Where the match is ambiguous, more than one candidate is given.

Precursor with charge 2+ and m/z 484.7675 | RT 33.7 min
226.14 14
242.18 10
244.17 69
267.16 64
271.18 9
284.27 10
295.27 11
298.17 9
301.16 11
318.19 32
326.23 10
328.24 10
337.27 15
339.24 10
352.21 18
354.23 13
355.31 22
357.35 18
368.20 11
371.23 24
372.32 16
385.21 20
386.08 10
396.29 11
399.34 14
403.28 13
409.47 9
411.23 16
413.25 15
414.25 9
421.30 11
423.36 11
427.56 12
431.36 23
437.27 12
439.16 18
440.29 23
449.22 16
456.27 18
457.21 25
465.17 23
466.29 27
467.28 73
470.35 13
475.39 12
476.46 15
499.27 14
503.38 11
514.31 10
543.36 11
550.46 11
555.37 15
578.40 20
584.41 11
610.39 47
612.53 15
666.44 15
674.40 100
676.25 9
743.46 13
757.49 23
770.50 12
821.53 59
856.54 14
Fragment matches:
y2 244.17
a2 267.16
b2 295.27
y3-H2O 339.24
b3 352.21
y3 357.35
y4 470.35
b4 499.27
y6 674.40
y7 821.53
Top hit: FFGM(+15.99)IIPK
ID confidence: high, 98%
Modifications: oxidation on M4
Molecular formula: C48H73N9O10S
Theoretical neutral mass: 967.5201 Da
Precursor error: +0.3 ppm
Cleavages seen: 6 of 7
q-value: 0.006
Precursor neutral mass: 967.520 Da

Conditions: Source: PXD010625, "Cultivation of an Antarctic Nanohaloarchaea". Experimental condition: run type: fraction series; organism: Candidatus Nanohaloarchaeum antarcticus with Halorubrum lacusprofundi (enrichment co-culture); material: cells (whole cell protein extract); extract: SDS-PAGE gel slice, in-gel trypsin digest; fraction: gel slice 95-175 kDa. Protease for the digest: trypsin. Instrument | Orbitrap Fusion Lumos. Fragment m/z values are accurate only to about 0.5.